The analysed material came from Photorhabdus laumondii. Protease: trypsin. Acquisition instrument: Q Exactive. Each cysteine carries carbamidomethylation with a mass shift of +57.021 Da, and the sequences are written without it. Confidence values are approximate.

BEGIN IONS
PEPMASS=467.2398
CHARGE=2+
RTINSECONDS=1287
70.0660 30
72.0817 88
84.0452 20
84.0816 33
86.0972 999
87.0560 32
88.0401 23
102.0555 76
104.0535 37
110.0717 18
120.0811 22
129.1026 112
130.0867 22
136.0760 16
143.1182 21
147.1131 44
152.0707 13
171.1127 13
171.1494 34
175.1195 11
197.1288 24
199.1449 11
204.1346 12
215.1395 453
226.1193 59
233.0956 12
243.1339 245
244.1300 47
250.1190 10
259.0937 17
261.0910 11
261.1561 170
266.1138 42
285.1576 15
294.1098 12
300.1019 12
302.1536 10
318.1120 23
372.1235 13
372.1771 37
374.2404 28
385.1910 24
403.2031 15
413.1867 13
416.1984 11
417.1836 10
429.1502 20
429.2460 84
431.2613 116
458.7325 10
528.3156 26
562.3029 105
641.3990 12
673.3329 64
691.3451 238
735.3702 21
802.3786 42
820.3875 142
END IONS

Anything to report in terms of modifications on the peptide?
Negative.

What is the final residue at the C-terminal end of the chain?
Lysine (K).

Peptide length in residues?
Length: 8 residues.

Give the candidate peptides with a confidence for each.
LEEMGLNK
Match probability: 0.99
Competing matches: -

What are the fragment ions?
{"imm. L/I": 86.0972, "a2": 215.1395, "b2": 243.1339, "y6": 691.3451, "y2": 261.1561, "y7": 820.3875, "y4": 431.2613, "y1-18": 129.1026, "y5": 562.3029, "imm. E": 102.0555, "y2-17": 244.1300, "y1": 147.1131, "y7-18": 802.3786, "b3": 372.1771, "imm. M": 104.0535, "imm. K-17": 84.0816, "imm. N": 87.0560, "y3": 374.2404, "internal EMG": 318.1120, "y1-17": 130.0867, "internal GL-28": 143.1182, "imm. E-18": 84.0452, "internal EE": 259.0937, "internal GLN": 285.1576, "internal GL": 171.1127, "internal EM-28": 233.0956, "internal EMG-18": 300.1019, "internal MGLN": 416.1984, "internal EM": 261.0910, "internal MGL": 302.1536}

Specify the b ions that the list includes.
b2 and b3.

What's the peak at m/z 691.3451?
What appears at m/z 691.3451 is y6, namely the last 6 residues (EMGLNK), charge 1+.

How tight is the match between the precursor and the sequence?
From the calculated m/z, 467.2391, an error of +1.4 ppm follows.